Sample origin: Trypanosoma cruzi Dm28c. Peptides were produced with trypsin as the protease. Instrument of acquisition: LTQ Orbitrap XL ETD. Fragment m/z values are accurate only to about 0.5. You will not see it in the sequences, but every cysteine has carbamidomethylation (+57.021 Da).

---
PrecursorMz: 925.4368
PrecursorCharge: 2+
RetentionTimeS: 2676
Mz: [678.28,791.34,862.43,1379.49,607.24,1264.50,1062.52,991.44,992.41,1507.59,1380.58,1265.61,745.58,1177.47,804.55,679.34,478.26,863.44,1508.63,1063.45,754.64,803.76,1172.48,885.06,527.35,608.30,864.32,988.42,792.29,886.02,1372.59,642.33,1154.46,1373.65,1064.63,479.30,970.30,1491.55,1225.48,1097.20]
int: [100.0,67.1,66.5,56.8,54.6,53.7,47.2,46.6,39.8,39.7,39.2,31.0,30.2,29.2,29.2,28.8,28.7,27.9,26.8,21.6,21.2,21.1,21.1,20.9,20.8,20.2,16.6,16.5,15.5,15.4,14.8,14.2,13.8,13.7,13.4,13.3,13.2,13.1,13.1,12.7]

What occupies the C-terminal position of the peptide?
Lysine (K).

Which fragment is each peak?
478.26: y4
607.24: y5
678.28: y6
791.34: y7
862.43: y8
991.44: y9
1062.52: y10
1177.47: y11
1264.50: y12
1379.49: y13
1507.59: y14
803.76: y15²⁺
988.42: b10
1172.48: b12
1372.59: b14
970.30: b10-H2O
1154.46: b12-H2O
1225.48: b13-H2O
608.30: y5 M+1
679.34: y6 M+1
792.29: y7 M+1
863.44: y8 M+1
1063.45: y10 M+1
1265.61: y12 M+1
1373.65: b14 M+1
1380.58: y13 M+1
1508.63: y14 M+1

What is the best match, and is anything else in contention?
GSVVQDSDAEALAETTEK [firm]

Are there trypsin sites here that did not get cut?
Zero missed sites.

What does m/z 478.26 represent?
It is y4 at m/z 478.26: the last 4 residues (TTEK), charge 1+.

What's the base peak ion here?
What appears at m/z 678.28 is y6, namely the last 6 residues (AETTEK), charge 1+.

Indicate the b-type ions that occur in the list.
b10, b12 and b14.